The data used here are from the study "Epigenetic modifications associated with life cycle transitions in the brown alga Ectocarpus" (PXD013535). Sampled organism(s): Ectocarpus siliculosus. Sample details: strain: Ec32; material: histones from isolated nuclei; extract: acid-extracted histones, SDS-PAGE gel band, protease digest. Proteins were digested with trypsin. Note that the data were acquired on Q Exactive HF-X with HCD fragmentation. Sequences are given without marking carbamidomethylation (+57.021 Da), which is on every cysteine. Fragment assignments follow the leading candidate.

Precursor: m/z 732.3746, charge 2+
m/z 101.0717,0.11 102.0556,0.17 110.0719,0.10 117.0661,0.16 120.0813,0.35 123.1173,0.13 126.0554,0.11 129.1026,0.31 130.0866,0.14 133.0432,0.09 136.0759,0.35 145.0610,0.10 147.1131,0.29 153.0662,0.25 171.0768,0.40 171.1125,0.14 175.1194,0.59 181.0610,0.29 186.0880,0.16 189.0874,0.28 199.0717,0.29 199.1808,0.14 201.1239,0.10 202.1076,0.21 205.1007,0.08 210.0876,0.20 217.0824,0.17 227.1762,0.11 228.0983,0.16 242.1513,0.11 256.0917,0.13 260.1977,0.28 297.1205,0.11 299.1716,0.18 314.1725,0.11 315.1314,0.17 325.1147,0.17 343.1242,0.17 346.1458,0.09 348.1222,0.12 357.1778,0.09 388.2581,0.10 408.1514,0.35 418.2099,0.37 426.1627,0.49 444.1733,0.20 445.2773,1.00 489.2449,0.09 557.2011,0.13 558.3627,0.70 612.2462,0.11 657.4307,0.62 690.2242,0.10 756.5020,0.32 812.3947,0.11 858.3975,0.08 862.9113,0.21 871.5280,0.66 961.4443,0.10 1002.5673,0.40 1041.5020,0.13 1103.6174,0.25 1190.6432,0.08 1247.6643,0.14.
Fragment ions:
147.1131: y1
260.1977: y2
388.2581: y3
445.2773: y4
558.3627: y5
657.4307: y6
756.5020: y7
871.5280: y8
1002.5673: y9
1103.6174: y10
1190.6432: y11
1247.6643: y12
217.0824: b2
129.1026: y1-H2O
130.0866: y1-NH3
199.0717: b2-H2O
256.0917: b3-H2O
343.1242: b4-H2O
444.1733: b5-H2O
102.0556: a1
189.0874: a2
117.0661: int(SG-CO)
145.0610: int(SG)
171.1125: int(IG)
186.0880: int(GQ)
242.1513: int(QL)
299.1716: int(IGQ)
314.1725: int(DVV)
346.1458: int(MDV)
348.1222: int(TMD)
101.0717: imm. Q
Candidates:
1) ESGSTMDVVIGQLK (99%)
Formula: C61H106N16O23S
Precursor error: +0.6 ppm
Bond coverage: 12 of 13
Species: Ectocarpus siliculosus
Measured neutral mass: 1462.735 Da
Order taken from the database: E1-S2